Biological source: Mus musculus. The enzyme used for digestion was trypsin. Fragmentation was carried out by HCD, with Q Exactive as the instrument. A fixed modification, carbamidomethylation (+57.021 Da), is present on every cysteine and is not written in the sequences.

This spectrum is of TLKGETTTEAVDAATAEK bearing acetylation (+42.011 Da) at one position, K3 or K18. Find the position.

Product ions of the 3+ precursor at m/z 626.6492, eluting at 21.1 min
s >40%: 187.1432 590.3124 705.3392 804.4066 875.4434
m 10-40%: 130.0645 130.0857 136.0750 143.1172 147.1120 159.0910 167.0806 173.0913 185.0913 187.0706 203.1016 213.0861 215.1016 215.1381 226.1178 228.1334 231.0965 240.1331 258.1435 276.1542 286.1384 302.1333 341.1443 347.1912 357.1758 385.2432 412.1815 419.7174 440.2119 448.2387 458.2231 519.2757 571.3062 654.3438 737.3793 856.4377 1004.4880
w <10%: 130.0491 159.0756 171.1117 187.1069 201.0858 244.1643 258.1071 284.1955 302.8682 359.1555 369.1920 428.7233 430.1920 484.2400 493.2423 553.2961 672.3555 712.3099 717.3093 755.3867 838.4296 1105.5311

It is on K3, making the peptide TLK[+42.0106]GETTTEAVDAATAEK. The signal assigned to y7 at 705.3392, y8 at 804.4066 and y9 at 875.4434 is compatible with K3 and not with K18.

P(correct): 95%
What each peak is: 147.1120 (y1); 276.1542 (y2); 347.1912 (y3); 448.2387 (y4); 519.2757 (y5); 590.3124 (y6); 705.3392 (y7); 804.4066 (y8); 875.4434 (y9); 1004.4880 (y10); 1105.5311 (y11); 215.1381 (b2); 385.2432 (b3); 571.3062 (b5); 672.3555 (b6); 130.0857 (y1-NH3); 258.1435 (y2-H2O); 553.2961 (b5-H2O); 654.3438 (b6-H2O); 755.3867 (b7-H2O); 856.4377 (b8-H2O); 428.7233 (b8-H2O^2); 493.2423 (b9-H2O^2); 187.1432 (a2); 159.0756 (int(GE-CO)); 171.1117 (int(AV)); 173.0913 (int(AT)); 185.0913 (int(TT-H2O)); 187.0706 (int(GE)); 187.1069 (int(VD-CO)); 201.0858 (int(EA)); 203.1016 (int(TT)); 213.0861 (int(ET-H2O)); 215.1016 (int(VD)); 228.1334 (int(K[+42.0106]G)); 231.0965 (int(ET)); 258.1071 (int(DAA)); 284.1955 (int(LK[+42.0106])); 286.1384 (int(AVD)); 302.1333 (int(TEA)); 357.1758 (int(K[+42.0106]GE)); 359.1555 (int(DAAT)); 458.2231 (int(K[+42.0106]GET)); 143.1172 (imm K(ac))